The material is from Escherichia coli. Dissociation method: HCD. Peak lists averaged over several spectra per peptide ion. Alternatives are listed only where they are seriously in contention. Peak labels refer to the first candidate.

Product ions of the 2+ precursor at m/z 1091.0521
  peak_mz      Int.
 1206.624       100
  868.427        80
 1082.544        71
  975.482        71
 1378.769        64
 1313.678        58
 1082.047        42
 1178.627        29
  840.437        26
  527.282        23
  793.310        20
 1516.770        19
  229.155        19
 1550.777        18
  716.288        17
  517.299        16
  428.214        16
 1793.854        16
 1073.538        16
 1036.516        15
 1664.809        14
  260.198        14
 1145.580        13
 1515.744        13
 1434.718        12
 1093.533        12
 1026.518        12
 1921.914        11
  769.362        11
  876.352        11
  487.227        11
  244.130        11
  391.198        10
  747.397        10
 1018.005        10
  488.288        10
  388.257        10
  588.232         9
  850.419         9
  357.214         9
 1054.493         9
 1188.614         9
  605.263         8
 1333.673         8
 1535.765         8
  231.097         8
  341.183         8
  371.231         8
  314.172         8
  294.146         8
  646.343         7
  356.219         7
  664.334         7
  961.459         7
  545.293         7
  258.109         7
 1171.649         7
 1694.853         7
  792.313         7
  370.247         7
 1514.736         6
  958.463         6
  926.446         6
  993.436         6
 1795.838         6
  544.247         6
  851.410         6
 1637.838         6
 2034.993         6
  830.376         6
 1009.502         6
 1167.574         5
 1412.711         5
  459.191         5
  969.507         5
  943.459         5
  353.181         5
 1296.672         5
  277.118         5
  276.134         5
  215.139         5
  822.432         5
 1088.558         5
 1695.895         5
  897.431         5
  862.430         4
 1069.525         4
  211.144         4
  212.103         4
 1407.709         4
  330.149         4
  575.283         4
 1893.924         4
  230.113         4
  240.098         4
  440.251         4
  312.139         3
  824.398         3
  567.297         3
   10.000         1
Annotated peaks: 1206.624 -> b12+, 868.427 -> b8+, 1082.544 -> precursor-NH3++, 975.482 -> y8+, 1313.678 -> y12+, 1082.047 -> precursor-H2O++, 1178.627 -> a12+, 840.437 -> a8+, 716.288 -> internal PMTEEQ, 517.299 -> y4+, 1793.854 -> b17+, 1036.516 -> b10+, 1664.809 -> b16+, 260.198 -> y2+, 1145.580 -> y10+, 1434.718 -> b14+, 1093.533 -> b11+, 1921.914 -> b18+, 769.362 -> b7+, 487.227 -> b4+, 747.397 -> y6+, 1018.005 -> b19++, 388.257 -> y3+, 588.232 -> internal PMTEE, 850.419 -> b8-H2O+, 1188.614 -> b12-H2O+, 1535.765 -> b15+, 231.097 -> internal TE, 371.231 -> y3-NH3+, 646.343 -> y5+, 961.459 -> b18++, 258.109 -> internal EQ, 370.247 -> y3-H2O+, 958.463 -> y8-NH3+, 544.247 -> b5+, 851.410 -> b8-NH3+, 2034.993 -> b19+, 459.191 -> internal PMTE, 969.507 -> y18++, 1088.558 -> y9+, 897.431 -> b17++, 211.144 -> internal LP, 330.149 -> internal PMT, 1893.924 -> a18+, 230.113 -> internal EQ-CO, 240.098 -> internal EQ-H2O, 312.139 -> internal PMT-H2O, 824.398 -> b16-NH3++, 567.297 -> internal PAGLPM
Possible sequences:
#1 ENSRGPQVPAGLPMTEEQLK (0.99)
Modified residues: none
Elemental formula: C92H153N27O32S
Explained intensity: 63%
Cleavages seen: 14 of 19
Protein's organism: Escherichia coli
Residues the ladder does not order: E1-N2, S3-R4, P6-Q7, P9-A10, P13-M14